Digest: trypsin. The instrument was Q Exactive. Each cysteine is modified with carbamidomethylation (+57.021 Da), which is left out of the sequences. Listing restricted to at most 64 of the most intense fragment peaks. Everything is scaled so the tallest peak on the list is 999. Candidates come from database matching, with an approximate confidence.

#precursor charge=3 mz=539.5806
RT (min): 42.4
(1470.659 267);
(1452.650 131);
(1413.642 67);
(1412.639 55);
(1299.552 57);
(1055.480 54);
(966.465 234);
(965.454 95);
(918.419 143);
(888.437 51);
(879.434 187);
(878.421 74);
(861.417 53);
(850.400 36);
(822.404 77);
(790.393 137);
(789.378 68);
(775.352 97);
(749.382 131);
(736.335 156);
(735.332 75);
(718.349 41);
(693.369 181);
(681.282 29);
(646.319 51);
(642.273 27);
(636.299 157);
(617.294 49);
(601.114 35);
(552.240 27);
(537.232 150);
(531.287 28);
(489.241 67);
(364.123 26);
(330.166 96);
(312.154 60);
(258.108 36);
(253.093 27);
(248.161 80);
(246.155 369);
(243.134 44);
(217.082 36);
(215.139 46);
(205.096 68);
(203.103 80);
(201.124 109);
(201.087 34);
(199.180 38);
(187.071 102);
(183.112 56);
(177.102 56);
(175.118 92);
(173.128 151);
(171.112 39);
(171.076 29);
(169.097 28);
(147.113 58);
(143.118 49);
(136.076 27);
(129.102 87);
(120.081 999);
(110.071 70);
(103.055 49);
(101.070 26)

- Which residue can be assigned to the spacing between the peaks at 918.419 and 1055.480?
  The spacing comes out at 137.061. That corresponds to histidine (H), residue mass 137.059.

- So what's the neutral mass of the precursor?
  1615.720 Da, obtained as 3 × (m/z − 1.00728).

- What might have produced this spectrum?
  FGLEDHEATQQDAR (99%)

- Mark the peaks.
  101.070 [imm(Q)]; 110.071 [imm(H)]; 120.081 [imm(F)]; 175.118 [y1]; 177.102 [a2]; 205.096 [b2]; 246.155 [y2]; 489.241 [y4]; 617.294 [y5]; 718.349 [y6]; 735.332 [y13^2]; 789.378 [y7]; 918.419 [y8]; 1055.480 [y9]; 1299.552 [y11]; 1412.639 [y12]; 1413.642 [y12 isotope]; 1452.650 [y13-NH3]
Probable co-eluting peptide: LSELVCETK, 2+, precursor 539.78. Ions: 147.113 [y1]; 201.124 [b2]; 248.161 [y2]; 330.166 [b3]; 537.232 [y4]; 636.299 [y5]; 749.382 [y6]; 878.421 [y7]; 965.454 [y8]